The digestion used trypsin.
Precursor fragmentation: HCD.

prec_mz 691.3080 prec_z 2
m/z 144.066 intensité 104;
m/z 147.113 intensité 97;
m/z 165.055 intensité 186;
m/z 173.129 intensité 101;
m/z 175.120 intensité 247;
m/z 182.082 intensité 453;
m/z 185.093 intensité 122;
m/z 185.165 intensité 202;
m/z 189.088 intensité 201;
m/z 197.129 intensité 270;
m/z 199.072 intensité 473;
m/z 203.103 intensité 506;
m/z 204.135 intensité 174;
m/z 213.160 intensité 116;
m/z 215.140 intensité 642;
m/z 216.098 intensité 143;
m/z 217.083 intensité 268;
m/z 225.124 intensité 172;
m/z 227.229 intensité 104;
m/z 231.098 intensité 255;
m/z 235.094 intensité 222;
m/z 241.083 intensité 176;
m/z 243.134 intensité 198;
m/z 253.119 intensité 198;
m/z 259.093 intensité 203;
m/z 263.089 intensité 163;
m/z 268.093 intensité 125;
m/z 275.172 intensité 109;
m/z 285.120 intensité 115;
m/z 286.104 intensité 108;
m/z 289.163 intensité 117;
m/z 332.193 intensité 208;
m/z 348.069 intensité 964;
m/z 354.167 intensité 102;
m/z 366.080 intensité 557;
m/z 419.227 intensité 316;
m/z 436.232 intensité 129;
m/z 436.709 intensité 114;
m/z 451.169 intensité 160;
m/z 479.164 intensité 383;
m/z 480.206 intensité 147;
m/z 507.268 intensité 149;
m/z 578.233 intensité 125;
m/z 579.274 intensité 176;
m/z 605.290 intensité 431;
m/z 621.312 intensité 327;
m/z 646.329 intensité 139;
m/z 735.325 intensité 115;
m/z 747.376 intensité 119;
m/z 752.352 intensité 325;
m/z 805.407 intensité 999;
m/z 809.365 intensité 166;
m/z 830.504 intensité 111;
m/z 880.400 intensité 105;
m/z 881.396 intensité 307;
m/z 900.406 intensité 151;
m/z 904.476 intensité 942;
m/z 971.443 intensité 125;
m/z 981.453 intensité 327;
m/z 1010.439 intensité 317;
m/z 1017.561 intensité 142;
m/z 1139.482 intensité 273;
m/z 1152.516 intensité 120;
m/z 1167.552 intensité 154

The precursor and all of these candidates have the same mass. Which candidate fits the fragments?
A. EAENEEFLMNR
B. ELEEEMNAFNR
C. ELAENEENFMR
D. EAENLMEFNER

Answer: B
Looking at matched b and y ions, we get 2 for A, 10 for B, 3 for C and 1 for D.

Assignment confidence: almost certain, 99%
Matched peaks:
| m/z | ion |
|---|---|
| 215.140 | a2 |
| 621.312 | y5 |
| 752.352 | y6 |
| 1010.439 | y8 |
| 881.396 | y7 |
| 1139.482 | y9 |
| 175.120 | y1 |
| 243.134 | b2 |
| 225.124 | b2-H2O |
| 507.268 | y4 |
| 436.232 | y3 |
| 289.163 | y2 |
| 735.325 | y6-NH3 |
| 354.167 | b3-H2O |